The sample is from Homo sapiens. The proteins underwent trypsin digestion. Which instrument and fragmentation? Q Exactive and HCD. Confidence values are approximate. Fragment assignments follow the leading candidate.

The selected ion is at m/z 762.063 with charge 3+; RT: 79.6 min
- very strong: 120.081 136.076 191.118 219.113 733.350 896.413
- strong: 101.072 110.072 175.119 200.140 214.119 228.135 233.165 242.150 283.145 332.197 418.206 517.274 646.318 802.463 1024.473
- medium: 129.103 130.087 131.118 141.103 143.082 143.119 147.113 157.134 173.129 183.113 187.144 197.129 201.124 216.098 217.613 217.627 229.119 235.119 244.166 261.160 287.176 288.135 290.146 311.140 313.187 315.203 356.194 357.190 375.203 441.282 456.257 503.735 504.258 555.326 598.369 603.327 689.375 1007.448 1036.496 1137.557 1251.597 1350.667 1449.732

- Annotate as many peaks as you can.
  y1+ +R	175.119
y2+ +D	290.146
y3+ +Q	418.206
y4+ +V	517.274
y5+ +E	646.318
y6+ +S	733.350
y7+ +Y	896.413
y8+ +Q	1024.473
y9+ +L	1137.557
y10+ +N	1251.597
y11+ +V	1350.667
y12+ +V	1449.732
b2+ +AF	219.113
b3+ +L	332.197
y8-NH3+	1007.448
y8-H2O++	503.735
a2+	191.118
internal NL-CO	200.140
internal EV-CO	201.124
internal VN	214.119
internal NL	228.135
internal EV	229.119
internal FL-CO	233.165
internal LQ	242.150
internal FL	261.160
internal VVN	313.187
internal NLQ	356.194
internal NK[GG]	357.190
internal LFN	375.203
internal K[GG]VV	441.282
internal NK[GG]V	456.257
internal FNK[GG]	504.258
internal NK[GG]VV	555.326
internal FNK[GG]V	603.327
immonium Q	101.072
immonium F	120.081
immonium Y	136.076

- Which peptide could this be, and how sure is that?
  AFLFNK[GG]VVNLQYSEVQDR
Probability: 99%
Alternatives: none in contention

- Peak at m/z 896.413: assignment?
  m/z 896.413: y7+, the last 7 residues (YSEVQDR), charge 1+.

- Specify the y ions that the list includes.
  y1, y2, y3, y4, y5, y6, y7, y8, y9, y10, y11 and y12.